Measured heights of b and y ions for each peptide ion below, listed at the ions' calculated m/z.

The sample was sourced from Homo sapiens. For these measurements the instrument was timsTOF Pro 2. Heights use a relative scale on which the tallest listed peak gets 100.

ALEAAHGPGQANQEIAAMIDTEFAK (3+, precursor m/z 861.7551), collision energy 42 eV
365.218 84 y3
385.208 75 b4
502.251 100 b11^2
513.252 65 y9^2
593.304 64 b6
595.309 32 y5
623.302 64 b13^2
687.823 52 b14^2
710.336 32 y6
779.884 71 b16^2
804.400 8 b9
823.420 44 y7
932.458 34 b10
954.460 43 y8
1003.496 53 b11
1025.497 65 y9
1064.510 82 y20^2
1096.534 47 y10
1117.538 29 b12
1209.618 8 y11
1374.640 32 b14
1466.720 29 y13

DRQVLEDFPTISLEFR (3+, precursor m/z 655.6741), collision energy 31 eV
322.187 56 y2
451.230 33 y3
481.769 56 y8^2
499.262 59 b4
502.246 50 b8^2
564.314 68 y4
601.296 22 b10^2
612.346 60 b5
651.346 37 y5
657.838 47 b11^2
701.354 5 b12^2
741.389 41 b6
764.430 28 y6
847.443 28 y14^2
856.416 100 b7
865.478 27 y7
962.531 43 y8
1003.484 56 b8
1201.585 29 b10

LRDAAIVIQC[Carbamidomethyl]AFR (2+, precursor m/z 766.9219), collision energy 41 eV
322.187 96 y2
393.224 58 y3
456.257 47 b4
527.294 52 b5
640.378 52 b6
681.314 100 y5
794.398 84 y6
893.466 53 y7
1006.550 65 y8
1077.587 48 y9
1148.625 45 y10
1263.651 55 y11
1419.753 34 y12

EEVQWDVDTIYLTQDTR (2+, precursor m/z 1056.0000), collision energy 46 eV
486.219 66 b4
519.252 68 y4
620.300 100 y5
672.299 29 b5
733.384 79 y6
787.326 81 b6
886.394 64 b7
896.447 54 y7
1001.421 84 b8
1009.531 59 y8
1102.469 68 b9
1110.579 54 y9
1225.606 41 y10
1439.701 53 y12
1491.700 28 b12
1625.781 52 y13

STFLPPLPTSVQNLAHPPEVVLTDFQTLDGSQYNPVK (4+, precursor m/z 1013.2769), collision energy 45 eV
336.155 66 b3
546.292 70 b5
748.399 100 y6
756.429 44 b7
835.431 43 y7
892.452 69 y8
949.512 8 b18^2
1007.479 22 y9
1221.611 19 y11

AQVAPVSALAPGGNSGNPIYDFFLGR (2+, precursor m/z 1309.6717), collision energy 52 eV
345.224 94 y3
566.330 75 b6
724.399 100 b8
754.388 74 y6
837.483 51 b9
908.520 84 b10
1385.685 56 y12